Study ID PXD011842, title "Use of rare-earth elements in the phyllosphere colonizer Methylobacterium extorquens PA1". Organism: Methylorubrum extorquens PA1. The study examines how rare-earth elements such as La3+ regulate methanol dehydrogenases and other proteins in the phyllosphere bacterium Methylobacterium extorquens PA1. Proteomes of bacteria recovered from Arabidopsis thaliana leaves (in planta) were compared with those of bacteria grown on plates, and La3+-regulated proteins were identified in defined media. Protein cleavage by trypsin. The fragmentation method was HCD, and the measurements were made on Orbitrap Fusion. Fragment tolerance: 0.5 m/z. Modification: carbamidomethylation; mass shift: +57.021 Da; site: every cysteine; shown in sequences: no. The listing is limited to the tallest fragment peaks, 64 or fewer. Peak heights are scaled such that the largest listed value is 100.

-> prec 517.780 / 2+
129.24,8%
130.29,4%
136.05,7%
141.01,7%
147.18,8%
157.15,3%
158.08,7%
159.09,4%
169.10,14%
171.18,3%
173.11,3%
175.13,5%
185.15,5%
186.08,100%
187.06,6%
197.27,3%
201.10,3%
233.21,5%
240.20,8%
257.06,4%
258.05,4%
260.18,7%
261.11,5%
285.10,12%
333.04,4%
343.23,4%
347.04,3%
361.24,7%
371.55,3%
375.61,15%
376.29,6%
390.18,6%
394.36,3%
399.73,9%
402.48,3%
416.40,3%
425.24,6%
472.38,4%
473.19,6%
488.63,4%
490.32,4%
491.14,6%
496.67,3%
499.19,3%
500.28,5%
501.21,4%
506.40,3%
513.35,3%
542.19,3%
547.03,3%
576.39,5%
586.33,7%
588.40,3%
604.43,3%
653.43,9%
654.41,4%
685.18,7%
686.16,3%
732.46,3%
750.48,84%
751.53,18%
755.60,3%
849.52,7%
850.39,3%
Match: ANVPYETLK
Assignment confidence: 99%
Alternative assignments: none
Chemical formula: C47H75N11O15; Calculated mass: 1033.5444 Da; Intensity explained: 61%; Bonds covered: 7 of 8; From protein: Hopanoid biosynthesis associated radical SAM protein HpnJ (hpnJ, A0A1S1P5S0); Residues: 283-291; Neutral mass: 1033.545 Da
Interpreted peaks:
129.24,8% = unassigned
130.29,4% = unassigned
136.05,7% = imm. Y
141.01,7% = unassigned
147.18,8% = y1
157.15,3% = unassigned
158.08,7% = a2
159.09,4% = unassigned
169.10,14% = b2-NH3
171.18,3% = unassigned
173.11,3% = unassigned
175.13,5% = unassigned
185.15,5% = unassigned
186.08,100% = b2
187.06,6% = unassigned
197.27,3% = unassigned
201.10,3% = unassigned
233.21,5% = unassigned
240.20,8% = unassigned
257.06,4% = unassigned
258.05,4% = unassigned
260.18,7% = y2
261.11,5% = unassigned
285.10,12% = b3
333.04,4% = unassigned
343.23,4% = y3-H2O
347.04,3% = unassigned
361.24,7% = y3
371.55,3% = unassigned
375.61,15% = y6²⁺
376.29,6% = unassigned
390.18,6% = unassigned
394.36,3% = unassigned
399.73,9% = unassigned
402.48,3% = unassigned
416.40,3% = unassigned
425.24,6% = unassigned
472.38,4% = y4-H2O
473.19,6% = unassigned
488.63,4% = unassigned
490.32,4% = y4
491.14,6% = unassigned
496.67,3% = unassigned
499.19,3% = unassigned
500.28,5% = unassigned
501.21,4% = unassigned
506.40,3% = unassigned
513.35,3% = unassigned
542.19,3% = unassigned
547.03,3% = unassigned
576.39,5% = unassigned
586.33,7% = unassigned
588.40,3% = unassigned
604.43,3% = unassigned
653.43,9% = y5
654.41,4% = y5+i
685.18,7% = unassigned
686.16,3% = unassigned
732.46,3% = y6-H2O
750.48,84% = y6
751.53,18% = y6+i
755.60,3% = unassigned
849.52,7% = y7
850.39,3% = y7+i